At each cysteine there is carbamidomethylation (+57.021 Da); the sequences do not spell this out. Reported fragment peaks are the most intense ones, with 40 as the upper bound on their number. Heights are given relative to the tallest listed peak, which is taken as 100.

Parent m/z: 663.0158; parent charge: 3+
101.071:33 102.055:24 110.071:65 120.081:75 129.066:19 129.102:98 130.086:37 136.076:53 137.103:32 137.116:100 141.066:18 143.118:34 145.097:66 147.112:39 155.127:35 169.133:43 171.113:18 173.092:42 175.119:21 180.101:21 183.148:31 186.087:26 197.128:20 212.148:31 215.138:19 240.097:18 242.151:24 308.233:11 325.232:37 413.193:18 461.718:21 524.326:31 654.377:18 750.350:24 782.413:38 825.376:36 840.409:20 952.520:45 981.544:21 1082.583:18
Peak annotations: {"y1": 155.127, "y2": 212.148, "y3": 325.232, "y5": 524.326, "y7": 782.413, "y9": 952.520, "b2": 173.092, "b8": 825.376, "b8^2": 413.193, "b9^2": 461.718, "y1-H2O": 137.116, "a2": 145.097, "imm. Q": 101.071, "imm. E": 102.055}
First choice: TAGQK[Label:13C(6)15N(2)]DSEPLGIEEAQIGK[Label:13C(6)15N(2)], probability 0.99
Share of listed intensity explained: 40%
Bonds covered: 9 of 18
Source protein: DNA-directed RNA polymerase I subunit RPA1 (POLR1A, O95602)

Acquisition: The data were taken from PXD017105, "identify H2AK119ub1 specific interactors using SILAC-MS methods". The sample was prepared from Homo sapiens. Conditions of this sample: strain: HEK293T; material: nuclear extract pull-down; extract: mononucleosome pull-down, in-gel digest; bait: H2AK119ub1 mononucleosome and unmodified H2A mononucleosome mixed. The digestion used trypsin. Fragmentation was carried out by HCD, with Q Exactive as the instrument.